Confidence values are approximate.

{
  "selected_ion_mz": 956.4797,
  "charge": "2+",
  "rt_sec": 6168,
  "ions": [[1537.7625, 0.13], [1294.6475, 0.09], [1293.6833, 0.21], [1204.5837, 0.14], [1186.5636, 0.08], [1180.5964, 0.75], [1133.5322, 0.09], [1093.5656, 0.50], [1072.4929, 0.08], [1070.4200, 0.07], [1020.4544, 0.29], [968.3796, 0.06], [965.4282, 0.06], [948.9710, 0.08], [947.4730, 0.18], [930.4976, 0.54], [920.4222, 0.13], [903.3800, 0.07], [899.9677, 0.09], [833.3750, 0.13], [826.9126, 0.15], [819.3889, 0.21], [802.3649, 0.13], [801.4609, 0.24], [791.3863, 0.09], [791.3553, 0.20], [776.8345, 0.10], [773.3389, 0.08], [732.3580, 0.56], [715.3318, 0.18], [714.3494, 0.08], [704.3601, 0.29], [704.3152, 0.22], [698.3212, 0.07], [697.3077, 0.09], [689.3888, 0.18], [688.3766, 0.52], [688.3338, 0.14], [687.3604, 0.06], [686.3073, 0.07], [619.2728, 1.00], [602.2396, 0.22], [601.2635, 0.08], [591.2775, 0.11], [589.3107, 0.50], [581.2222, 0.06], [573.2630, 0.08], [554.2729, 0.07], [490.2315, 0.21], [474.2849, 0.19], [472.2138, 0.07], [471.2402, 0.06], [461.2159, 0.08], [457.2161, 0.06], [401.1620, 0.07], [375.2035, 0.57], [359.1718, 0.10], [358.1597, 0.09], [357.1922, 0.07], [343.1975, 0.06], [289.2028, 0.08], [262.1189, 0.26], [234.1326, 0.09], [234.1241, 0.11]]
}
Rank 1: NFLDEISYEIVDWLR, confident
PTMs: none | Elemental formula: C89H130N20O27 | Intensity explained: 69% | Cleavages seen: 11 of 14 | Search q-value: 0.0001 | Observed mass: 1910.945 Da | Order not shown by the fragments: N1-F2, W13-R15
Peak identities: 234.1241 = a(2), 262.1189 = b(2), 357.1922 = b(3)-H2O, 358.1597 = int(LDE), 375.2035 = b(3), 472.2138 = b(4)-H2O, 474.2849 = y(3), 490.2315 = b(4), 589.3107 = y(4), 591.2775 = a(5), 601.2635 = b(5)-H2O, 602.2396 = b(5)-NH3, 619.2728 = b(5), 688.3766 = y(5), 704.3601 = a(6), 714.3494 = b(6)-H2O, 715.3318 = b(6)-NH3, 732.3580 = b(6), 801.4609 = y(6), 802.3649 = b(7)-NH3, 819.3889 = b(7), 930.4976 = y(7), 947.4730 = p-H2O++, 965.4282 = b(8)-NH3, 1093.5656 = y(8), 1180.5964 = y(9), 1293.6833 = y(10), 1537.7625 = y(12)

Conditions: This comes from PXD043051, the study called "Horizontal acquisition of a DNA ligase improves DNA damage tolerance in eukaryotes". Species sampled: Adineta vaga. Experimental condition: material: whole animal soluble protein extract. Protease used: trypsin. MS used: timsTOF Pro.